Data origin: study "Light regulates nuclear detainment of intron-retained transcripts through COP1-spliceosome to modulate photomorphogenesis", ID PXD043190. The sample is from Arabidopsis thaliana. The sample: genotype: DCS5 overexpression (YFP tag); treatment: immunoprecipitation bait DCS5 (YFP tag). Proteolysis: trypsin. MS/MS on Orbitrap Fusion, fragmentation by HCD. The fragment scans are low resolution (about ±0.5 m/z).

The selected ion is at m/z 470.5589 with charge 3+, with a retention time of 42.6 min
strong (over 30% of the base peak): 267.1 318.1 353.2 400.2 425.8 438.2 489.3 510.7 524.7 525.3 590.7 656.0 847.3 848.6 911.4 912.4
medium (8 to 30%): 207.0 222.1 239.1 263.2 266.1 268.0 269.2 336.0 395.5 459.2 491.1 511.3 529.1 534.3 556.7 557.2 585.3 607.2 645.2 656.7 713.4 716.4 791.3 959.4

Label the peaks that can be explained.
263.2 (y2), 400.2 (y3), 529.1 (y4), 395.5 (y7++), 847.3 (y8), 557.2 (y10++), 607.2 (y11++), 656.0 (y12++), 716.4 (b8-H2O)

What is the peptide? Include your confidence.
VPTHQGGGFEHML (confidence 0.99)

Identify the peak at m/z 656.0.
The ion at m/z 656.0 is y12++, corresponding to the last 12 residues (PTHQGGGFEHML), charge 2+.

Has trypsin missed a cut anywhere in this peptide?
None were missed.

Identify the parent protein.
Cell differentiation protein RCD1 homolog (At3g20800, A0A384KHS9), residues 304 to 316; it is shared, with other genes numbering 3.